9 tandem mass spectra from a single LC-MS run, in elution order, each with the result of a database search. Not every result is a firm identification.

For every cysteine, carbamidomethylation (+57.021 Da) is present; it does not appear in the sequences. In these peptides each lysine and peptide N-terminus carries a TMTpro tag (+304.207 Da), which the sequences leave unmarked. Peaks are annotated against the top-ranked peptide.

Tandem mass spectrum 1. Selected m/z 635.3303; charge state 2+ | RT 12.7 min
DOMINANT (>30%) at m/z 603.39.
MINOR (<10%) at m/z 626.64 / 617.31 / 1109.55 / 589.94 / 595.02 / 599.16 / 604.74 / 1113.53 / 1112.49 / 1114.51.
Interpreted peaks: b3-NH3 = 617.31, precursor-H2O^2 = 626.64
Hits:
1. NNTVNTM(ox)R | 60%
Neutral mass: 1268.646 Da

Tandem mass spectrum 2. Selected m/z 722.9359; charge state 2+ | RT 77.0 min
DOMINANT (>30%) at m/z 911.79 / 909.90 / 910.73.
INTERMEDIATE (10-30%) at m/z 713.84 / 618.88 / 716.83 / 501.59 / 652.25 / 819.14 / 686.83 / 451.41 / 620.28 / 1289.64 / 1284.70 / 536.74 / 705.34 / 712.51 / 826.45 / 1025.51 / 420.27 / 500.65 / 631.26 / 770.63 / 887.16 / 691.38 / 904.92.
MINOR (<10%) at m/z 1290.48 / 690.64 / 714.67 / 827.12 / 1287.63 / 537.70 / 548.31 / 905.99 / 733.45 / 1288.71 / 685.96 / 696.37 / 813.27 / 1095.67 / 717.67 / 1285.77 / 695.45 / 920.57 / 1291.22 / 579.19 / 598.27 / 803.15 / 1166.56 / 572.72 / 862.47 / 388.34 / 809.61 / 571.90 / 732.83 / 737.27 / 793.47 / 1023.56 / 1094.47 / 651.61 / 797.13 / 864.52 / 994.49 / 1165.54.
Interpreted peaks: y1 = 451.41, y2 = 598.27, y3 = 712.51, y6 = 1025.51, b1 = 420.27, b3 = 620.28, b4 = 733.45, b6 = 994.49, y3-NH3 = 695.45, y5-H2O = 920.57, precursor-H2O^2 = 713.84
Hits:
1. DSLINFK | 60%
Neutral mass: 1443.857 Da

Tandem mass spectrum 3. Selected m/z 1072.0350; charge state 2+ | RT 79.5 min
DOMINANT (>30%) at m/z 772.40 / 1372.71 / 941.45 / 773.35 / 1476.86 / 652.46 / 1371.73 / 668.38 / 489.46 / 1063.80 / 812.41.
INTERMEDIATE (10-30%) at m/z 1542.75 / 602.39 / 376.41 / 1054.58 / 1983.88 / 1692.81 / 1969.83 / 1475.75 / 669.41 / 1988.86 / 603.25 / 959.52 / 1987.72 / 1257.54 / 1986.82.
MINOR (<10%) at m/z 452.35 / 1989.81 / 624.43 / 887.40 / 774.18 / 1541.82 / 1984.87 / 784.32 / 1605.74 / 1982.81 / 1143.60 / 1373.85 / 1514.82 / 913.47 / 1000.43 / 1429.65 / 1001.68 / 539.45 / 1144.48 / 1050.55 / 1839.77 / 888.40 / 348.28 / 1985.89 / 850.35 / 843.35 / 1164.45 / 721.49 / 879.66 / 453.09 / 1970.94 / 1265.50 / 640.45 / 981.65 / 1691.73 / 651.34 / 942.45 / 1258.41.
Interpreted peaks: y5 = 602.39, y7 = 772.40, y8 = 887.40, y9 = 1000.43, y13 = 1475.75, y15 = 1691.73, b1 = 452.35, b2 = 539.45, b3 = 668.38, b5 = 879.66, b7 = 1143.60, b9 = 1371.73, b11 = 1541.82, b3-NH3 = 651.34, a3 = 640.45, y5 iso1 = 603.25, b3 iso1 = 669.41, y7 iso1 = 773.35, y8 iso1 = 888.40, b7 iso1 = 1144.48
Hits:
1. FSEPNTYIDGLPSQDR | 99%
Molecular formula: C88[13C]7H144N22[15N]2O32
Intensity explained: 35%
Neutral mass: 2142.055 Da
Order not shown by the fragments: P4-N5, T6-Y7, G10-L11, P12-R16

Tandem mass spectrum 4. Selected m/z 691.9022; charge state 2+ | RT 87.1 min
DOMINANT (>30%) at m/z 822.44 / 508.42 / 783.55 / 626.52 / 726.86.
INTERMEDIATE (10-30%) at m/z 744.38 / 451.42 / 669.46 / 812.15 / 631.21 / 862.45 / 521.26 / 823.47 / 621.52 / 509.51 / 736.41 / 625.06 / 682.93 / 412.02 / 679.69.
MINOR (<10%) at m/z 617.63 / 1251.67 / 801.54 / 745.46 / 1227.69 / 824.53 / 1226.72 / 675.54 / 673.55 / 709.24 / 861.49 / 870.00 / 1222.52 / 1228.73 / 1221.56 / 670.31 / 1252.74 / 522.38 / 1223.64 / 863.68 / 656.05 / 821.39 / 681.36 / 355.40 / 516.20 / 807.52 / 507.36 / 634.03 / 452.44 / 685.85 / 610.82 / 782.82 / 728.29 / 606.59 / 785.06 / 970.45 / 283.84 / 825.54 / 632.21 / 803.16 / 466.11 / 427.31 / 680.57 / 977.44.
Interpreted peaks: no assignments
Hits: unidentified
Neutral mass: 1381.790 Da

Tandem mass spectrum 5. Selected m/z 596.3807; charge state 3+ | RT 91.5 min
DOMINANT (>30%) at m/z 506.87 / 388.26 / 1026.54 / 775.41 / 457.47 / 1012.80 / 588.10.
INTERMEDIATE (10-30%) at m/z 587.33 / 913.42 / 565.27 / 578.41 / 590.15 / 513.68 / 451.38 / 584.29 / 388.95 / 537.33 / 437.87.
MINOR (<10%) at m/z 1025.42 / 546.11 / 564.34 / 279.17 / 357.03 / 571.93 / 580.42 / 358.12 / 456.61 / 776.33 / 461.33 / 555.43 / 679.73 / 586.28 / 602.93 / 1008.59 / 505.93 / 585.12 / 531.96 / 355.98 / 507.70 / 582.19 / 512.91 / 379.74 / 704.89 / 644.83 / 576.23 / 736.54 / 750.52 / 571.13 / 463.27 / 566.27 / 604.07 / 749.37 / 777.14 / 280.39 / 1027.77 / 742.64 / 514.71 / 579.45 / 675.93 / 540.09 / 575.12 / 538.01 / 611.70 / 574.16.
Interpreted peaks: y1 = 451.38, y2 = 565.27, y4 = 775.41, y4^2 = 388.26, y5^2 = 437.87, b6 = 913.42, b6^2 = 457.47, b7 = 1012.80, b7^2 = 506.87, b8^2 = 555.43, y2 iso1 = 566.27, y4 iso1 = 776.33
Hits:
1. VEPALVVPINK | 65%
Neutral mass: 1786.120 Da

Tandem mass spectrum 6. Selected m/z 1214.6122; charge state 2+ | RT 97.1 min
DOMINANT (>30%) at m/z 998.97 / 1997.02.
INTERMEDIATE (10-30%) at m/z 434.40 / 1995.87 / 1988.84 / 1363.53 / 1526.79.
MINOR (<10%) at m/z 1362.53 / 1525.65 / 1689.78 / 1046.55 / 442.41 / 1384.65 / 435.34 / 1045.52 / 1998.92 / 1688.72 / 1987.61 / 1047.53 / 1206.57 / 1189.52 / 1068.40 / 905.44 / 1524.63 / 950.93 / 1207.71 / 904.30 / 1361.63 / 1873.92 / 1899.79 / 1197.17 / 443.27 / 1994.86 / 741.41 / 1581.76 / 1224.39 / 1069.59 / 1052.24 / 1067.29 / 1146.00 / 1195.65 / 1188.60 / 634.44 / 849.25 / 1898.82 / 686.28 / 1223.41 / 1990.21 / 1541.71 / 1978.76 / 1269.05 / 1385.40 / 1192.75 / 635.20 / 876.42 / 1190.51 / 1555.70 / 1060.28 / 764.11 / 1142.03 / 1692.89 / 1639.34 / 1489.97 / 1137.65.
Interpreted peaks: y4 = 442.41, y9 = 1045.52, y12 = 1361.63, y13 = 1524.63, y17 = 1994.86, b1 = 434.40, b4 = 741.41, y10-NH3 = 1188.60, a8 = 1195.65, b1 iso1 = 435.34, y4 iso1 = 443.27
Hits:
1. EPPLYYGVCPVYEDVPAR | 90%
Molecular formula: C106[13C]7H167N23[15N]2O32S
Intensity explained: 14%
Neutral mass: 2427.210 Da
Order not shown by the fragments: P2-L4, G7-C9, P10-D14, V15-R18

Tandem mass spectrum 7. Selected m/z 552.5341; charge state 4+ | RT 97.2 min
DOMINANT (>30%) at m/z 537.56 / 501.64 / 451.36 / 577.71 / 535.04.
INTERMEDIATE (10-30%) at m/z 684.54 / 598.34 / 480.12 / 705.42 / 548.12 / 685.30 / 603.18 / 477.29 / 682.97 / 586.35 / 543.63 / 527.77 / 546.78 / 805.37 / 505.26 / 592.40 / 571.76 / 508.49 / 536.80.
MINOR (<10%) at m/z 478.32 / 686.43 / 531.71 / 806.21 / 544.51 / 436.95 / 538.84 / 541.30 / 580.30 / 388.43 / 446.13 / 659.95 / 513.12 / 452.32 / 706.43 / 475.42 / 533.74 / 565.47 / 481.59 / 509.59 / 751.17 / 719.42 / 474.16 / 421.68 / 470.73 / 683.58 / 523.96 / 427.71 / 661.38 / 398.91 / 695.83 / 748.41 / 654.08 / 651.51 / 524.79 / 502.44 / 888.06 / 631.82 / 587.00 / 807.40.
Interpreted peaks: no assignments
Hits: no peptide assigned
Neutral mass: 2206.107 Da

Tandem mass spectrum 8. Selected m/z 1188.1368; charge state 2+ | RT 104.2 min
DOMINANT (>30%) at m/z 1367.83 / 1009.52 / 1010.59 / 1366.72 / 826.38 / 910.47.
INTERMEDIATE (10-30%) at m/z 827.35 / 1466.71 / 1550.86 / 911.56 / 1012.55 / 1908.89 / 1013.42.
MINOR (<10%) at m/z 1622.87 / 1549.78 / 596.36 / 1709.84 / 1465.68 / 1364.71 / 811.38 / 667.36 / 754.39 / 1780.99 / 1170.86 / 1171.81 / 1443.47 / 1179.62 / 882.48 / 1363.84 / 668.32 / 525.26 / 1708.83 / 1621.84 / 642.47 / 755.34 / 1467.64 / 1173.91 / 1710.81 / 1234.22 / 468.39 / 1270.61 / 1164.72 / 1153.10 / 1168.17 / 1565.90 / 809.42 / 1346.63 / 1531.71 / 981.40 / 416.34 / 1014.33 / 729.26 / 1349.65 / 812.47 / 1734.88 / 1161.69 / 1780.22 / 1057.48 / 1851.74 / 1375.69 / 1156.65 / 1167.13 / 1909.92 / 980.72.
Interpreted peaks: y3 = 416.34, y5 = 642.47, y6 = 729.26, y7 = 826.38, y8 = 1012.55, y12 = 1366.72, y13 = 1465.68, y15 = 1621.84, y16 = 1708.83, b1 = 468.39, b2 = 525.26, b3 = 596.36, b4 = 667.36, b5 = 754.39, b6 = 811.38, b7 = 910.47, b8 = 1009.52, b12 = 1363.84, b13 = 1549.78, y7-NH3 = 809.42, y12-NH3 = 1349.65, b13-H2O = 1531.71, a7 = 882.48, b4 iso1 = 668.32, b5 iso1 = 755.34, b6 iso1 = 812.47, b7 iso1 = 911.56, b8 iso1 = 1010.59, y8 iso1 = 1013.42
Hits:
1. YGAASGVVPGSLWPSPEQLR | 99%
Molecular formula: C102[13C]7H168N26[15N]2O31
Intensity explained: 57%
Neutral mass: 2374.259 Da
Order not shown by the fragments: P9-L12, P16-E17, Q18-R20

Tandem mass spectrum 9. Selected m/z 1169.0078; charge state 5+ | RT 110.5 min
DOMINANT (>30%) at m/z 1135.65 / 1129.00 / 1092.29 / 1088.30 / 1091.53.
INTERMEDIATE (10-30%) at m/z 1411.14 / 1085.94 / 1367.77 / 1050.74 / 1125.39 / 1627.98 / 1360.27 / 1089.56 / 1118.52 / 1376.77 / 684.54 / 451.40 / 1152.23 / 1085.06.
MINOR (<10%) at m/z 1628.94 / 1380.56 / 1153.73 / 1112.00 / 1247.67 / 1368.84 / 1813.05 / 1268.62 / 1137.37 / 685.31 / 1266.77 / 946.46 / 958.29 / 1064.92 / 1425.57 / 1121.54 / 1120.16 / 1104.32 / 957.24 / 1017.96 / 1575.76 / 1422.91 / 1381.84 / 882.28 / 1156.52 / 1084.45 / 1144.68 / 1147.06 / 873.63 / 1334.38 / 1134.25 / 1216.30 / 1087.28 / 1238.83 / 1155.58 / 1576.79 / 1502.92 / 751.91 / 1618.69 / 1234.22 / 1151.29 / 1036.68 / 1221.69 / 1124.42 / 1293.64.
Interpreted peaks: no assignments
Hits: no confident match
Neutral mass: 5840.003 Da

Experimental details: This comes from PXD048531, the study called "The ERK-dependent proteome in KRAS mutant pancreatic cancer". The sample was prepared from Homo sapiens. Recorded for this sample: material: cultured cells; health: pancreatic ductal adenocarcinoma (KRAS mutant); extract: total peptides (global proteome); multiplexed conditions: SCH772984 1 uM vs vehicle (DMSO), 1 h and 24 h; fraction: 15. The digesting enzyme was trypsin. The peptide ions were fragmented by CID; the mass spectrometer was Orbitrap Fusion Lumos. Fragments were measured at unit resolution, so match them within 0.5 m/z.